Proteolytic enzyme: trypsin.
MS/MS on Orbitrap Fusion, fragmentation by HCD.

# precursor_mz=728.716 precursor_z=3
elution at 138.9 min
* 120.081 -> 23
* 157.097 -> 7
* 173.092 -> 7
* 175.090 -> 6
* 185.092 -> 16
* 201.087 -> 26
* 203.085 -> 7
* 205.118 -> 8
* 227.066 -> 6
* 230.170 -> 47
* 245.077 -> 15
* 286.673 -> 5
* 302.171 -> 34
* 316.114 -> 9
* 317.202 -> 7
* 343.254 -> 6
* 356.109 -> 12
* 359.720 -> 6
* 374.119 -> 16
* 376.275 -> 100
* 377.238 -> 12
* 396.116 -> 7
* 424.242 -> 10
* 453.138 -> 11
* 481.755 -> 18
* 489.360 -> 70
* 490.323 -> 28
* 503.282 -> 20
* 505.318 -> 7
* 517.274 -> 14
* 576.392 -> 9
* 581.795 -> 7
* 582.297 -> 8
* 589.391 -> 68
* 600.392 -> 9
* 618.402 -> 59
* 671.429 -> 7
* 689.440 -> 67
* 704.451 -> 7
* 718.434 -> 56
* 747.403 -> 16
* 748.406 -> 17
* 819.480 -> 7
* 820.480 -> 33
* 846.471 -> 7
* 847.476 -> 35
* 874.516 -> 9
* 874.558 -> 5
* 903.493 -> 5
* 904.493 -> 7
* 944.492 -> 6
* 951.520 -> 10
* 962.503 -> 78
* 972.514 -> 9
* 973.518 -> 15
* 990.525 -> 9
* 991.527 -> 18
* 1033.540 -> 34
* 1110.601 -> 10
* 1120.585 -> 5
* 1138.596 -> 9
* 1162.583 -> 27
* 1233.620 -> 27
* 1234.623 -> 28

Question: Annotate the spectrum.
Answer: 376.275 y1, 962.503 b6, 489.360 y2, 589.391 b3, 689.440 y4, 618.402 y3, 718.434 b4, 230.170 whole tag, 847.476 b5, 1033.540 b7, 820.480 y5, 1234.623 b9+i, 490.323 b2, 1233.620 b9, 1162.583 b8, 201.087 int(AE), 120.081 Imm-F, 374.119 int(EED), 245.077 int(ED), 377.238 b1, 356.109 int(EED-H2O), 951.520 y6, 600.392 y3-H2O, 316.114 int(EDA), 671.429 y4-H2O, 203.085 int(AM), 173.092 int(AE-CO), 819.480 a5, 175.090 int(AM-CO), 227.066 int(ED-H2O), 944.492 b6-H2O

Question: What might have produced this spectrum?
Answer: [TMT6plex]-FLVEEDAEAMMAELK[TMT6plex] 99%

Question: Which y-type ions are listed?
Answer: y1, y2, y3, y4, y5 and y6.

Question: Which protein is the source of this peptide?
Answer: Troponin C, isoform 1 (TpnC41C, P47947), residues 76 to 90.